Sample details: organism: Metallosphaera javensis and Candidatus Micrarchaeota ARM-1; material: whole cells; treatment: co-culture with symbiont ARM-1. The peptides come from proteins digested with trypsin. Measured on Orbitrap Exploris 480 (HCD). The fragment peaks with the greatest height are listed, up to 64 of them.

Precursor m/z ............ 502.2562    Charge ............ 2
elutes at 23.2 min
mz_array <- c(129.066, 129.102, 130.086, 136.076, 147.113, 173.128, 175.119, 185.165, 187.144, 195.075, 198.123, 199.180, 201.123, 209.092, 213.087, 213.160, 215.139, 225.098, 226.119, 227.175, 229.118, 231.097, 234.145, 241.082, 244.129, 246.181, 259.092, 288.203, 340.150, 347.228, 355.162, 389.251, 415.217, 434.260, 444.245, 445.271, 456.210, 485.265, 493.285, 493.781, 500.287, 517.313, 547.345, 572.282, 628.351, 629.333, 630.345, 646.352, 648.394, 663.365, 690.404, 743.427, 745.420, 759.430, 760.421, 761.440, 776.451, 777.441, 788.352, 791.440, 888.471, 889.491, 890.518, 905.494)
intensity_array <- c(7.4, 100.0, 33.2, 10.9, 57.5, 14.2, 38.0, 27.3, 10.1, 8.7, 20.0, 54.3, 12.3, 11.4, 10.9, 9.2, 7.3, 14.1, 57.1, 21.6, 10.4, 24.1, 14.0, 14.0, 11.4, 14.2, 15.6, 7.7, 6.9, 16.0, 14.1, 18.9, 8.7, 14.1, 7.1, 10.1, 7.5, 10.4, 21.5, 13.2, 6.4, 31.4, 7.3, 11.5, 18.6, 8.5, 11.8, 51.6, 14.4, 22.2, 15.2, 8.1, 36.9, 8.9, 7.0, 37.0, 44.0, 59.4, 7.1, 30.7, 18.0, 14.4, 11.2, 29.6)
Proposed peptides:
* EEVEQTLR, probability 0.99
Modifications: none
Chemical formula: C41H70N12O17
Calculated mass: 1002.4982 Da
Backbone bonds with an ion: 6 of 7
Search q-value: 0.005
Precursor neutral mass: 1002.498 Da
Residues whose order the peaks leave open: none
Fragment matches: 646.352: y(5), 175.119: y(1), 745.420: y(6), 517.313: y(4), 231.097: a(2), 389.251: y(3), 259.092: b(2), 241.082: b(2)-H2O, 288.203: y(2), 340.150: b(3)-H2O, 500.287: y(4)-NH3